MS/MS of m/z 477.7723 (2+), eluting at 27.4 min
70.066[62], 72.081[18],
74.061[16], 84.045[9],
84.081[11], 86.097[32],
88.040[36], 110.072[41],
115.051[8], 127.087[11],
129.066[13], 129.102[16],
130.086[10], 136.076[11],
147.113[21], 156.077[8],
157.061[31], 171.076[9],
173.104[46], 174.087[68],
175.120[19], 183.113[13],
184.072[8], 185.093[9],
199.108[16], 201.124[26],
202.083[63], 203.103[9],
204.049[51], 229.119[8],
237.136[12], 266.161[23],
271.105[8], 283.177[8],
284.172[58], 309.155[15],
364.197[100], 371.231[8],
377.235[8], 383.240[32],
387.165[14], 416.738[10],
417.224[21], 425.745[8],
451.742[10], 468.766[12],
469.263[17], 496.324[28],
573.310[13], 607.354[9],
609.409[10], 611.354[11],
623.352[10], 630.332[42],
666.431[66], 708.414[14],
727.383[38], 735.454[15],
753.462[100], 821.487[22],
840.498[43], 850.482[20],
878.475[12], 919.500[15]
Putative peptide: NSSGLIVHK
Posterior probability: 99%
Next best: none
Modifications: none | Molecular formula: C41H71N13O13 | Source protein: Zinc finger protein 62 homolog (ZFP62, Q8NB50) | Neutral mass: 953.530 Da | Order not shown by the fragments: none
Assignments:
imm. V: 72.081
imm. K-NH3: 84.081
imm. L/I: 86.097
imm. H: 110.072
y1-H2O: 129.102
y1-NH3: 130.086
y1: 147.113
a2: 174.087
b2-H2O: 184.072
b2: 202.083
VH internal: 237.136
y2-H2O: 266.161
b3-H2O: 271.105
y2: 284.172
SGLI internal: 371.231
y7++: 377.235
y3: 383.240
parent-H2O++: 468.766
parent-NH3++: 469.263
y4: 496.324
y5: 609.409
y6: 666.431
y7-H2O: 735.454
y7: 753.462
y8: 840.498

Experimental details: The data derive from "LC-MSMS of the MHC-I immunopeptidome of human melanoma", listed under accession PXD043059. Biological source: Homo sapiens. Sample conditions: extract: MHC class I immunoprecipitated peptides. The peptides were analyzed without enzymatic digestion. Acquired on orbitrap.